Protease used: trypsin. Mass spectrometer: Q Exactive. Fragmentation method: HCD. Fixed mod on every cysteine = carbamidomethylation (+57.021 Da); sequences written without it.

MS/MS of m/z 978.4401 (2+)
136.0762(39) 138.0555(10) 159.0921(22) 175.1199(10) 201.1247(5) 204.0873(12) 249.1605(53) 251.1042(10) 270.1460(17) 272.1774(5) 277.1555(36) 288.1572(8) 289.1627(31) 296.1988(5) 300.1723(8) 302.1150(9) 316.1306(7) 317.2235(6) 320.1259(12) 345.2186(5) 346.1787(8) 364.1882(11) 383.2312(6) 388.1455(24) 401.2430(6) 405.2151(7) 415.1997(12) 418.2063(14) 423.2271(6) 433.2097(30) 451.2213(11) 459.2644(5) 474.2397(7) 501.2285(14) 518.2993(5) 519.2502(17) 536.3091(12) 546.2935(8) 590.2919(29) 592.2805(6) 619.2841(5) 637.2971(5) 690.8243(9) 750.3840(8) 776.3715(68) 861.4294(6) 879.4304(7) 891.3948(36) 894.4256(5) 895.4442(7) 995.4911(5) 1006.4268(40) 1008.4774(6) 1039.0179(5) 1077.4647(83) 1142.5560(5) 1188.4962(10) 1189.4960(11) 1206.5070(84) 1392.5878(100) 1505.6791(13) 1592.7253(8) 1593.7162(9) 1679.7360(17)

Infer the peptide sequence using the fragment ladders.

The neutral mass of the precursor (m/z 978.4401, 2+) is 1954.866 Da.

y ladder from the C-terminus, baseline water + proton = 19.018:
y1 175.1199: +156.1021 = R
y ion 289.1627: +114.0428 = perhaps N, or G + G
y ion 418.2063: +129.0436 = E
y ion 519.2502: +101.0439 = T
y ion 590.2919: +71.0417 = A
y ion 776.3715: +186.0796 = W
y ion 891.3948: +115.0233 = D
y ion 1006.4268: +115.0320 = D
y ion 1077.4647: +71.0379 = A
y ion 1206.5070: +129.0423 = E
y ion 1392.5878: +186.0808 = W
y ion 1505.6791: +113.0913 = L/I
y ion 1679.7360: +174.0569 = perhaps S + S
From the final y ion to the full peptide (MH+): 276.14 = possibly L/I + Y

b ladder, read from the N-terminal end, beginning with a proton (1.007):
b2 277.1555: +276.1482 = possibly L/I + Y
b3 364.1882: +87.0327 = S
b4 451.2213: +87.0331 = S
b6 750.3840: +299.1627 = possibly L/I + W
b7 879.4304: +129.0464 = E

Reading, N- to C-terminus: [gap 276.1482]SSLWEADDWATE[gap 114.0428]R (unresolved stretches are given as masses). Mass does not tell L from I, so L stands for either.

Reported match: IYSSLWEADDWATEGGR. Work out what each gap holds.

- IY: calculated 276.147, observed 276.1482
- GG: calculated 114.043, observed 114.0428
Whole peptide: calculated 1954.870 Da, measured 1954.866.

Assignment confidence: confident
Assigned peaks: 136.0762 immonium Y, 159.0921 immonium W, 175.1199 y1, 201.1247 int(SL), 249.1605 a2, 251.1042 int(YS), 270.1460 int(SSL-H2O), 272.1774 int(LW-CO), 277.1555 b2, 288.1572 int(SSL), 289.1627 y3, 300.1723 int(LW), 302.1150 int(DW), 316.1306 int(WE), 346.1787 b3-H2O, 364.1882 b3, 418.2063 y4, 423.2271 a4, 433.2097 b4-H2O, 451.2213 b4, 474.2397 int(SSLW), 519.2502 y5, 546.2935 b5-H2O, 590.2919 y6, 750.3840 b6, 776.3715 y7, 879.4304 b7, 891.3948 y8, 1006.4268 y9, 1077.4647 y10, 1188.4962 y11-H2O, 1189.4960 y11-H2O isotope, 1206.5070 y11, 1392.5878 y12, 1505.6791 y13, 1679.7360 y15